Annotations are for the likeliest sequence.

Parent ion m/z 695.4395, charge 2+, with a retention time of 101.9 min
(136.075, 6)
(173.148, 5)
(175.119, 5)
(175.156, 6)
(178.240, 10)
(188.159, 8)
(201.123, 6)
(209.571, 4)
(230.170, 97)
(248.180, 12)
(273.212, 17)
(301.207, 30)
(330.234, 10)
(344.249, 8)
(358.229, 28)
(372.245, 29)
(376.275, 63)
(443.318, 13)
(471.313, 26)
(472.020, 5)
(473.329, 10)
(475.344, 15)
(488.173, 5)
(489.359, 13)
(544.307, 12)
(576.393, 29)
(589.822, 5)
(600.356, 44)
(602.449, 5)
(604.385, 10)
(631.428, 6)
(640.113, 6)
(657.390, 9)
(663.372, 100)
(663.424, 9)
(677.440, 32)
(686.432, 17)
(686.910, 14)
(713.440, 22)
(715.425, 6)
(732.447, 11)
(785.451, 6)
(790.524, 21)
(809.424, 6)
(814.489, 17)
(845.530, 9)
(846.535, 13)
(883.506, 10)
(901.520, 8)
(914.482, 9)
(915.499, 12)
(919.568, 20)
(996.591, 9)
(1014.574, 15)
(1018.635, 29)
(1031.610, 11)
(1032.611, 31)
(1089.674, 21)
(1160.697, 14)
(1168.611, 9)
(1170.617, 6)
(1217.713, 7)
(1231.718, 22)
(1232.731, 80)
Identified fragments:
m/z 376.275: y1 +K(+229.16)
m/z 489.359: y2 +L
m/z 576.393: y3 +S
m/z 677.440: y4 +T
m/z 790.524: y5 +L
m/z 919.568: y6 +E
m/z 1018.635: y7 +V
m/z 1089.674: y8 +A
m/z 301.207: b1 +(+229.16)-A
m/z 372.245: b2 +A
m/z 471.313: b3 +V
m/z 600.356: b4 +E
m/z 713.440: b5 +L
m/z 814.489: b6 +T
m/z 901.520: b7 +S
m/z 883.506: b7-H2O
m/z 996.591: b8-H2O
m/z 273.212: a1
m/z 344.249: a2
m/z 443.318: a3
m/z 686.432: precursor-H2O^2
m/z 201.123: SL internal
m/z 230.170: intact tag
Candidate: (+229.16)-AAVELTSLK(+229.16)
Probability: 99%
Chemical formula: C57[13C]8H114N12[15N]2O18
Precursor error: -0.0 ppm
Matched intensity: 50%
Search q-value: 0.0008
Neutral mass: 1388.864 Da
Cleavage: one end was not made by the enzyme

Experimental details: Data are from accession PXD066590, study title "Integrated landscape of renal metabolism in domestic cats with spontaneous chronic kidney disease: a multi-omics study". The specimen is from Felis catus. Experimental condition: material: kidney cortex. Proteins were subjected to digestion with trypsin. Spectra from Orbitrap Fusion Lumos.